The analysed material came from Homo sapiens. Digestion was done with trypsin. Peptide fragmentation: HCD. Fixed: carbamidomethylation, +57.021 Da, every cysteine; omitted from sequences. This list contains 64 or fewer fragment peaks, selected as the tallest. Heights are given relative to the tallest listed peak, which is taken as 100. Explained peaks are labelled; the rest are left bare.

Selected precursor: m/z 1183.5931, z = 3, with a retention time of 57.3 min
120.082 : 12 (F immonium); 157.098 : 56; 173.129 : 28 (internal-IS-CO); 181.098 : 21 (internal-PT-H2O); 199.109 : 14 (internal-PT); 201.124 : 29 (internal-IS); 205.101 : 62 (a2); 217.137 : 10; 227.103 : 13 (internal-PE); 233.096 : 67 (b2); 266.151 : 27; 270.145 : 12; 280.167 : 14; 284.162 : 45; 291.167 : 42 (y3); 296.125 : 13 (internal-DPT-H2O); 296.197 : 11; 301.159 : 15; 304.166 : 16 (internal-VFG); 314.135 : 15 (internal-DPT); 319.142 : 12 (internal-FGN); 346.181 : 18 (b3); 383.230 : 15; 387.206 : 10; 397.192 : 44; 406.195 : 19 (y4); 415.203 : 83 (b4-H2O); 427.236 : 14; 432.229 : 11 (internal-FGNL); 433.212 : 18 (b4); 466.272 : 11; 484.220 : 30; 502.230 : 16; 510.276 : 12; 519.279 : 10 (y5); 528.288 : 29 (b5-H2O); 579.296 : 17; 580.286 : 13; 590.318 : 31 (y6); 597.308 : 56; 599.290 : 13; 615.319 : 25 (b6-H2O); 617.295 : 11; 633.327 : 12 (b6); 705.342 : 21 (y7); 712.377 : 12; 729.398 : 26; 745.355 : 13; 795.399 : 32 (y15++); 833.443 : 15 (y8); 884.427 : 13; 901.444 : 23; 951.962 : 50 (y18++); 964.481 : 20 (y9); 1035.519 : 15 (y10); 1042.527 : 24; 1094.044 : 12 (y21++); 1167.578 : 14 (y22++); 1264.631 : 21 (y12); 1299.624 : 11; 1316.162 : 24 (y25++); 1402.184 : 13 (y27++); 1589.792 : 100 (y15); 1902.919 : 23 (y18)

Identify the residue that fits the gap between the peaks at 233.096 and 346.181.
Difference 113.085, in line with leucine or isoleucine (L/I) (residue mass 113.084).

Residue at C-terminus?
Lysine [K].

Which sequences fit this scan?
1. TMISLSIGDPTVFGNLPTDPEVTQAMKDALDSGK (0.99)

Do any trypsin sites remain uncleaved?
Missed cleavages: 1; C-terminal to K27.